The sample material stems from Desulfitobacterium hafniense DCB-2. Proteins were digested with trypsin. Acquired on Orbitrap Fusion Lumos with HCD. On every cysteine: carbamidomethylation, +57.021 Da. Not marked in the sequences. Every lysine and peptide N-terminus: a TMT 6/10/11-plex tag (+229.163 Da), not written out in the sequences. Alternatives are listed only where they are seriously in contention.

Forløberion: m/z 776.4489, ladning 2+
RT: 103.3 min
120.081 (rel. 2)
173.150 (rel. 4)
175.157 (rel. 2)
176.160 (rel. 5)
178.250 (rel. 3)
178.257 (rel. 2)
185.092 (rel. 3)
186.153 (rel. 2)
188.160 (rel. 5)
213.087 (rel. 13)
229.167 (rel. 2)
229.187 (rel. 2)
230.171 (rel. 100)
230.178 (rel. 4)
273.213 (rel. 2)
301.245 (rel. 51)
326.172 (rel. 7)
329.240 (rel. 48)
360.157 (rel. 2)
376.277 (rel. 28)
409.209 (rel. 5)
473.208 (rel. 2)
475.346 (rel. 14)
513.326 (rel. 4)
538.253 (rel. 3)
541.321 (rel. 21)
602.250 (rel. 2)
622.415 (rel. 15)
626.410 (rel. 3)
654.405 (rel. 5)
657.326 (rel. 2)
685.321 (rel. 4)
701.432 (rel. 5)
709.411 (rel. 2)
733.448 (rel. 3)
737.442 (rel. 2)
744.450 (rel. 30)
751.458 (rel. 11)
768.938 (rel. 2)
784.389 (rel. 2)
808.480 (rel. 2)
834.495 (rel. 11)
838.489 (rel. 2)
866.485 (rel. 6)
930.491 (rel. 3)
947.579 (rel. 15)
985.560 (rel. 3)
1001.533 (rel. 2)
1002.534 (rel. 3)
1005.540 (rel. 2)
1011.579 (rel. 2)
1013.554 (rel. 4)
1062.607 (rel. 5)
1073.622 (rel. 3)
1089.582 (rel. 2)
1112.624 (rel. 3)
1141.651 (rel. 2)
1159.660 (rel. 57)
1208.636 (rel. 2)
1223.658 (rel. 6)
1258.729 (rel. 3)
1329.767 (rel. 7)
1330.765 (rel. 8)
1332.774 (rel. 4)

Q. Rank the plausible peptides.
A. VPDLM(ox)EFVK
Estimated confidence: 99%

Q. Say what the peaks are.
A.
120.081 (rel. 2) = imm. F
173.150 (rel. 4) = unknown
175.157 (rel. 2) = unknown
176.160 (rel. 5) = unknown
178.250 (rel. 3) = unknown
178.257 (rel. 2) = unknown
185.092 (rel. 3) = unknown
186.153 (rel. 2) = unknown
188.160 (rel. 5) = unknown
213.087 (rel. 13) = unknown
229.167 (rel. 2) = unknown
229.187 (rel. 2) = unknown
230.171 (rel. 100) = cleaved tag
230.178 (rel. 4) = unknown
273.213 (rel. 2) = unknown
301.245 (rel. 51) = a1
326.172 (rel. 7) = int PDL
329.240 (rel. 48) = b1
360.157 (rel. 2) = unknown
376.277 (rel. 28) = y1
409.209 (rel. 5) = unknown
473.208 (rel. 2) = int PDLM(ox)
475.346 (rel. 14) = y2
513.326 (rel. 4) = a3
538.253 (rel. 3) = unknown
541.321 (rel. 21) = b3
602.250 (rel. 2) = int PDLM(ox)E
622.415 (rel. 15) = y3
626.410 (rel. 3) = a4
654.405 (rel. 5) = b4
657.326 (rel. 2) = unknown
685.321 (rel. 4) = unknown
701.432 (rel. 5) = unknown
709.411 (rel. 2) = unknown
733.448 (rel. 3) = y4-H2O
737.442 (rel. 2) = b5-CH4SO
744.450 (rel. 30) = p-CH4SO^2
751.458 (rel. 11) = y4
768.938 (rel. 2) = unknown
784.389 (rel. 2) = unknown
808.480 (rel. 2) = unknown
834.495 (rel. 11) = y5-CH4SO
838.489 (rel. 2) = unknown
866.485 (rel. 6) = b6-CH4SO
930.491 (rel. 3) = b6
947.579 (rel. 15) = y6-CH4SO
985.560 (rel. 3) = unknown
1001.533 (rel. 2) = unknown
1002.534 (rel. 3) = unknown
1005.540 (rel. 2) = unknown
1011.579 (rel. 2) = y6
1013.554 (rel. 4) = b7-CH4SO
1062.607 (rel. 5) = y7-CH4SO
1073.622 (rel. 3) = unknown
1089.582 (rel. 2) = unknown
1112.624 (rel. 3) = b8-CH4SO
1141.651 (rel. 2) = unknown
1159.660 (rel. 57) = y8-CH4SO
1208.636 (rel. 2) = unknown
1223.658 (rel. 6) = y8
1258.729 (rel. 3) = unknown
1329.767 (rel. 7) = unknown
1330.765 (rel. 8) = unknown
1332.774 (rel. 4) = unknown

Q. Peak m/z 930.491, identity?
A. Ion b6 is the peak at m/z 930.491: the first 6 residues (VPDLME), charge 1+.